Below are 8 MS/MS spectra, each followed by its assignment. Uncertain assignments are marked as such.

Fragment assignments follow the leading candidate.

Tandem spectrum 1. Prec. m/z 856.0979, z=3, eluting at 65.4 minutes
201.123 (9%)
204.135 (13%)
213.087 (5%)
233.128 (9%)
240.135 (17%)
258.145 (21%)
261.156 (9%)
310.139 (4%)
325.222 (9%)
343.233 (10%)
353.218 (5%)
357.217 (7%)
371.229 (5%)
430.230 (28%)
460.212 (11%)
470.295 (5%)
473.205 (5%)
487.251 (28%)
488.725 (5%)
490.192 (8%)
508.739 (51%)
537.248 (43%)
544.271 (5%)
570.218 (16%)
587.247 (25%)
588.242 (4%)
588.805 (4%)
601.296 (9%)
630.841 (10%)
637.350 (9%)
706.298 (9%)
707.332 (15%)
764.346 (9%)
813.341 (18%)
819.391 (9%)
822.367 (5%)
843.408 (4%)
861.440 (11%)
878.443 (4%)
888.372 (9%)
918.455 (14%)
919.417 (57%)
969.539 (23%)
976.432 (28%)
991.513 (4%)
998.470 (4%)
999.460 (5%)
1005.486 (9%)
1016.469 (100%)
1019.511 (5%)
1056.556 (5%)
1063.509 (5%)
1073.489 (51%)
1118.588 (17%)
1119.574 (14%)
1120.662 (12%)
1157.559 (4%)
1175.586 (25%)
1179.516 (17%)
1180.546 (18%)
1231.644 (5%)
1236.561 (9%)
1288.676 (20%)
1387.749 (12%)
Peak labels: 204.135 is y2+ +GK | 430.230 is y4+ +PE | 544.271 is y5+ +N | 707.332 is y6+ +Y | 822.367 is y7+ +D | 919.417 is y8+ +P | 460.212 is y8++ | 1016.469 is y9+ +P | 508.739 is y9++ | 258.145 is b3+ +LGS | 371.229 is b4+ +L | 470.295 is b5+ +V | 861.440 is b8+ +DEF | 1175.586 is b10+ +K(+57.02)E | 1288.676 is b11+ +L | 1387.749 is b12+ +V | 998.470 is y9-H2O+ | 918.455 is y15-NH3++ | 240.135 is b3-H2O+ | 353.218 is b4-H2O+ | 343.233 is a4+ | 201.123 is int(SL) | 213.087 is int(PD) | 310.139 is int(PPD) | 473.205 is int(YPPD) | 490.192 is int(PDYN) | 587.247 is int(PPDYN)
Putative IDs:
1. LGSLVDEFK(+57.02)ELVYPPDYNPEGK - 0.35
2. LGSLVD(+57.02)EFKELVYPPDYNPEGK - 0.15
3. LGSLVDEFKE(+57.02)LVYPPDYNPEGK - 0.15
4. LGSLVDE(+57.02)FKELVYPPDYNPEGK - 0.10
Same sequence; the site is what is uncertain.

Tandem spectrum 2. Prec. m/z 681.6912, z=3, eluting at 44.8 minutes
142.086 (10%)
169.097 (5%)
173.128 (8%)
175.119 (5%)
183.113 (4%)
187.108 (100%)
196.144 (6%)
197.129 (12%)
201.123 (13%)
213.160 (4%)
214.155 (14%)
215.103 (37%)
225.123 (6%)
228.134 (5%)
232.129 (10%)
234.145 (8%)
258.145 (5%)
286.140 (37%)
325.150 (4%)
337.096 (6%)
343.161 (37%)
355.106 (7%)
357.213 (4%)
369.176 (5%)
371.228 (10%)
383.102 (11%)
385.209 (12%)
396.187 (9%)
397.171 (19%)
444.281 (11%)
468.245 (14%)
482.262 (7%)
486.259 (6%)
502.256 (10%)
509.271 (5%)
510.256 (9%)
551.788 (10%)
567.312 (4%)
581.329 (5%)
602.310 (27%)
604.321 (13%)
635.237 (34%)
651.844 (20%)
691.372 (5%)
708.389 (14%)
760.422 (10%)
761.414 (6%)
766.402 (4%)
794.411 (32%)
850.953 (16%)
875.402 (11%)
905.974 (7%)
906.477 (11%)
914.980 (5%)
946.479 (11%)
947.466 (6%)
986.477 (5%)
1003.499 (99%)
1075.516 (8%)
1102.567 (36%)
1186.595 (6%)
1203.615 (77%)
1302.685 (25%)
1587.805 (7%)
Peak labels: 234.145 is y2+ +SK | 444.281 is y4+ +PL | 946.479 is y7+ +E(+57.02)C(+57.02)R | 1003.499 is y8+ +G | 502.256 is y8++ | 1102.567 is y9+ +V | 551.788 is y9++ | 1203.615 is y10+ +T | 602.310 is y10++ | 1302.685 is y11+ +V | 651.844 is y11++ | 708.389 is y12++ +I | 1587.805 is y14+ +GD | 794.411 is y14++ | 850.953 is y15++ +I | 914.980 is y16++ +Q | 215.103 is b2+ +DV | 343.161 is b3+ +Q | 986.477 is y8-NH3+ | 1186.595 is y10-NH3+ | 905.974 is y16-H2O++ | 906.477 is y16-NH3++ | 325.150 is b3-H2O+ | 187.108 is a2+ | 173.128 is int(VT-CO) | 183.113 is int(VT-H2O) | 201.123 is int(VT) | 213.160 is int(IV) | 228.134 is int(VQ) | 258.145 is int(TVG) | 286.140 is int(IGD) | 357.213 is int(VTVG) | 385.209 is int(GDIV)
Putative IDs:
1. DVQIGDIVTVGE(+57.02)C(+57.02)RPLSK - 0.75

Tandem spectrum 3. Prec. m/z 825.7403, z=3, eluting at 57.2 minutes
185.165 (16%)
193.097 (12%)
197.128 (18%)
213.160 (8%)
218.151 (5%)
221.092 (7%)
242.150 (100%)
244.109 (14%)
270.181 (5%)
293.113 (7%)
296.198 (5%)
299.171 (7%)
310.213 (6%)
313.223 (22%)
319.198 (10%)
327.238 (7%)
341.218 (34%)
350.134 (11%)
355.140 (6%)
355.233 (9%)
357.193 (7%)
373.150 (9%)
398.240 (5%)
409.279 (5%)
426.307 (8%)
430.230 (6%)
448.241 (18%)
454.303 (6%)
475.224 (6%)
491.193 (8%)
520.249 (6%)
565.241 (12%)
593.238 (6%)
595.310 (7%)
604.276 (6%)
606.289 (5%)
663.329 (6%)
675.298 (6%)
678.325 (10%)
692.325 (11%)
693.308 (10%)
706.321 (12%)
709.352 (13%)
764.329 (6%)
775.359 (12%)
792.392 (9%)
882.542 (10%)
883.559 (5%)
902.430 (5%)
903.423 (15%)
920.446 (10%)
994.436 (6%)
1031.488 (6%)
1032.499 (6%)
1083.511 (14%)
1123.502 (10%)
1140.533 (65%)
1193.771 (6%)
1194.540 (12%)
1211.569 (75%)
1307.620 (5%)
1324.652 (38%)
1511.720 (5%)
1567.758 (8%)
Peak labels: 218.151 is y2+ +AK | 319.198 is y3+ +T | 448.241 is y4+ +E | 595.310 is y5+ +F | 709.352 is y6+ +N | 242.150 is b3+ +GAL | 341.218 is b4+ +V | 454.303 is b5+ +L | 430.230 is y4-H2O+ | 692.325 is y6-NH3+ | 313.223 is a4+ | 426.307 is a5+ | 270.181 is int(VLG) | 350.134 is int(GYE) | 355.140 is int(EGW-H2O) | 357.193 is int(GWL) | 373.150 is int(EGW)
Putative IDs:
1. GALVLGYEGWLAGYQM(+57.02)NFETAK - 0.20
2. GALVLGYE(+57.02)GWLAGYQMNFETAK - 0.05
Same sequence; the site is what is uncertain.

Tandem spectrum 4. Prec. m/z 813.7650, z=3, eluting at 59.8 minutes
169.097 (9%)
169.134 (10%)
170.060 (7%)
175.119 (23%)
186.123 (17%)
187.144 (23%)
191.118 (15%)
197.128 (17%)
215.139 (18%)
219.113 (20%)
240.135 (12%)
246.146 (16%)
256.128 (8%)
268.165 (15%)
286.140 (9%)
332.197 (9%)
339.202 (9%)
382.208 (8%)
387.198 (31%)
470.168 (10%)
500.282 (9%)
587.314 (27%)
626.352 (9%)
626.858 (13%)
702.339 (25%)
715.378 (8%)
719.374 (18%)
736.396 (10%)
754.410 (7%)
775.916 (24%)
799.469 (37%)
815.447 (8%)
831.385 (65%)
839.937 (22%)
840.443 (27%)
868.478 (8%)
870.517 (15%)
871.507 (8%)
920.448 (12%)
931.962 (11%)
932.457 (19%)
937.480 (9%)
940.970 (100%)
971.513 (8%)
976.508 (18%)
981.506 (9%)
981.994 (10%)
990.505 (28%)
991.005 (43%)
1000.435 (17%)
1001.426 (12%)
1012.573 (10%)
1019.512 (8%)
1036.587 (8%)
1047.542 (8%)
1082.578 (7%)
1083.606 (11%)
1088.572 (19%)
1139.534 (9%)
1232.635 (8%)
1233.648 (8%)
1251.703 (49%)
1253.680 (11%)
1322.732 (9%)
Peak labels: 246.146 is y2+ +IN | 186.123 is b1+ +(+57.02)-K | 971.513 is b8+ | 719.374 is b12++ | 775.916 is b13++ +I | 839.937 is b14++ +Q | 940.970 is b16++ +SD | 990.505 is b17++ +V | 840.443 is y15-H2O++ | 931.962 is b16-H2O++ | 932.457 is b16-NH3++ | 981.506 is b17-H2O++ | 981.994 is b17-NH3++ | 1088.572 is b19-H2O++ | 991.005 is b17++ M+1
Putative IDs:
1. (+57.02)-KLSDLQTQLSHEIQSDVLTIN - 0.20
2. K(+57.02)LSDLQTQLSHEIQSDVLTIN - 0.15
Same sequence; the site is what is uncertain.

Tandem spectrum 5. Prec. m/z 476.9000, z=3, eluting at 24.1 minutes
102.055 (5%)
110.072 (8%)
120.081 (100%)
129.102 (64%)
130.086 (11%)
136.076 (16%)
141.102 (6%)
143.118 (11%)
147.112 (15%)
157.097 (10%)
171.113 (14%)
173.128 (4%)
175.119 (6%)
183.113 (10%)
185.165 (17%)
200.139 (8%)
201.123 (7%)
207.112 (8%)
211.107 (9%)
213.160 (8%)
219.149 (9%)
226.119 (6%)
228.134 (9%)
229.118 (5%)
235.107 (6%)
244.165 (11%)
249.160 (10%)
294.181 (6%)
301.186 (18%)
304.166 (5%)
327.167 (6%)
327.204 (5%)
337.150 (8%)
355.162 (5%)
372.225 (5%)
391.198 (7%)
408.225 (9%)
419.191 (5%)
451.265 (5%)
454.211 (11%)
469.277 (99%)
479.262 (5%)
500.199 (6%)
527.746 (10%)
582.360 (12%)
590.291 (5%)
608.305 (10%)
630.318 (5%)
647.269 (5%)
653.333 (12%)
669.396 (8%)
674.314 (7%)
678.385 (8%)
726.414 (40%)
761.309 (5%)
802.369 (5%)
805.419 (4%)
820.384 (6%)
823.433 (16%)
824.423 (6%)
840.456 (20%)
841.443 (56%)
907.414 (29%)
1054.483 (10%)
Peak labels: 147.112 is y1+ +K | 294.181 is y2+ +F | 408.225 is y3+ +N | 479.262 is y4+ +A | 608.305 is y5+ +E | 171.113 is b1+ +(+57.02)-L | 228.134 is b2+ +G | 327.204 is b3+ +V | 129.102 is y1-H2O+ | 130.086 is y1-NH3+ | 391.198 is y3-NH3+ | 590.291 is y5-H2O+ | 143.118 is a1+ | 200.139 is a2+ | 304.166 is int(GVF) | 102.055 is immonium E | 120.081 is immonium F
Putative IDs:
1. (+57.02)-LGVFSEMEANFK - 0.65

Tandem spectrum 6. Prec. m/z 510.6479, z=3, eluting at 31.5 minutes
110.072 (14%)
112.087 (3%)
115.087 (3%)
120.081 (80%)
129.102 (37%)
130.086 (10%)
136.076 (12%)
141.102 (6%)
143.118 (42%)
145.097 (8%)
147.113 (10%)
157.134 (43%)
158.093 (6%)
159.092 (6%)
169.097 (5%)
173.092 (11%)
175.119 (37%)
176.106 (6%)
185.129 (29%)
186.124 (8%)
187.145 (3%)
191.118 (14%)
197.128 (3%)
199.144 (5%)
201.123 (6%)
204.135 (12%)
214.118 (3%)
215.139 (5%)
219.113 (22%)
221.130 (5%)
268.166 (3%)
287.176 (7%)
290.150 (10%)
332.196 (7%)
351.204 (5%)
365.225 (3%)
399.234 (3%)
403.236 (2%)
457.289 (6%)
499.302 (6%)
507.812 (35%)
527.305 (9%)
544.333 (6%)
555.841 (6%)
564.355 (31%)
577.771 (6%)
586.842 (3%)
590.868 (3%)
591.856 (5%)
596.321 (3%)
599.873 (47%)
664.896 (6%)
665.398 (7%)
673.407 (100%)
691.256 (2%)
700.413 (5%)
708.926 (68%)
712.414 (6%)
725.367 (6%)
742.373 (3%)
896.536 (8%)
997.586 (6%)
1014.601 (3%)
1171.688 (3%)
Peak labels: 175.119 is y1+ +R | 544.333 is y5+ | 365.225 is y6++ +K(+57.02) | 457.289 is y8++ +AI | 507.812 is y9++ +T | 564.355 is y10++ +I | 599.873 is y11++ +A | 673.407 is y12++ +F | 708.926 is y13++ +A | 185.129 is b2+ +IA | 332.196 is b3+ +F | 403.236 is b4+ +A | 158.093 is y1-NH3+ | 527.305 is y5-NH3+ | 896.536 is y8-NH3+ | 997.586 is y9-NH3+ | 499.302 is y9-NH3++ | 555.841 is y10-NH3++ | 590.868 is y11-H2O++ | 664.896 is y12-NH3++ | 700.413 is y13-NH3++ | 157.134 is a2+ | 145.097 is int(TA-CO) | 173.092 is int(TA) | 187.145 is int(IT-CO) | 191.118 is int(AF-CO) | 197.128 is int(IT-H2O) | 214.118 is int(GVG) | 215.139 is int(IT) | 219.113 is int(AF) | 290.150 is int(AFA) | 399.234 is int(K(+57.02)GVG) | 112.087 is immonium R-NH3 | 120.081 is immonium F | 665.398 is y12-NH3++ M+1
Putative IDs:
1. IAFAITAIK(+57.02)GVGRR - 0.75

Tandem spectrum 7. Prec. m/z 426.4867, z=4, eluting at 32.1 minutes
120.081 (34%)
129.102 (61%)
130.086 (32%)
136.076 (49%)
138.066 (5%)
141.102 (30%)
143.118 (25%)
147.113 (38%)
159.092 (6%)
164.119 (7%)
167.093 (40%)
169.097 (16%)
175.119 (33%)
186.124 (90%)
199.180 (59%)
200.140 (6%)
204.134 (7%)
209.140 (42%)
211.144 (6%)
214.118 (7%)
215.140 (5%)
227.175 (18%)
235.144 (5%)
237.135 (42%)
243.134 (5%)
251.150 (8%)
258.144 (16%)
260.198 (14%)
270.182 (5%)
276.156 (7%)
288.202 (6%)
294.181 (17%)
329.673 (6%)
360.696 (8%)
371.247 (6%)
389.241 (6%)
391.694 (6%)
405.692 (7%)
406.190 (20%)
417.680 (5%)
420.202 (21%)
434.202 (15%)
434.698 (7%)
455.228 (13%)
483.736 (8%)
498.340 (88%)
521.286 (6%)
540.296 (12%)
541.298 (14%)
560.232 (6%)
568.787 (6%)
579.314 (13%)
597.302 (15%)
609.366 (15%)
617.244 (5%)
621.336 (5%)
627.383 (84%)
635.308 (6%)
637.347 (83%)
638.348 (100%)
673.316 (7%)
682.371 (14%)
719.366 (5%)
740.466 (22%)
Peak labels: 147.113 is y1+ +K | 260.198 is y2+ +L | 237.135 is b2+ +HV | 560.232 is b4+ +YC(+57.02) | 673.316 is b5+ +L | 434.202 is b6++ +H(+57.02) | 483.736 is b7++ +V | 597.302 is b9++ +IN | 129.102 is y1-H2O+ | 130.086 is y1-NH3+ | 209.140 is a2+ | 136.076 is immonium Y
Putative IDs:
1. HVYC(+57.02)LH(+57.02)VINHILK - 0.60
2. HVYC(+57.02)LHVINH(+57.02)ILK - 0.15
Same sequence; the site is what is uncertain.

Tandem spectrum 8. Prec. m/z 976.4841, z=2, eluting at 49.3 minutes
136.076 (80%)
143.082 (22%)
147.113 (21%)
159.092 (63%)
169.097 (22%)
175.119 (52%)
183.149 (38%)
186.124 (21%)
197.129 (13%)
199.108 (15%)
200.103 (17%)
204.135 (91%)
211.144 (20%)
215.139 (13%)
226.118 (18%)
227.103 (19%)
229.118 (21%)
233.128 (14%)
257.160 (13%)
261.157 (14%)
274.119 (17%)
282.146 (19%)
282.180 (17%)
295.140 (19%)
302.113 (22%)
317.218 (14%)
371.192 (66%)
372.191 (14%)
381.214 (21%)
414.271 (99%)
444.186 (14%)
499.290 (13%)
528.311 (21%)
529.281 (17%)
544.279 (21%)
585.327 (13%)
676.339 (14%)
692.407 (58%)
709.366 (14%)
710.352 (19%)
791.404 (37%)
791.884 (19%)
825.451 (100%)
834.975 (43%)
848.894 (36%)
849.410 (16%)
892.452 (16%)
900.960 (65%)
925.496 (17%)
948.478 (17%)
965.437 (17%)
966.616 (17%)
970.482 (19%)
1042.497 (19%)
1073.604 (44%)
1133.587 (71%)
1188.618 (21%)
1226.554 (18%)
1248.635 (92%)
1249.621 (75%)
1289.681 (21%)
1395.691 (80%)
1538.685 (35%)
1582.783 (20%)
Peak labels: none
Putative IDs: no reliable match

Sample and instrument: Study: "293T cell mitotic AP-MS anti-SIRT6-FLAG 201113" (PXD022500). The sample was prepared from Homo sapiens. Sample details: strain: HEK293T; material: cells; treatment: paclitaxel (mitotic arrest); time: mitosis; medium: DMEM with 10% fetal bovine serum; extract: anti-FLAG immunoprecipitation, in-gel digest. Proteins were digested with trypsin. These are HCD spectra acquired on Q Exactive HF.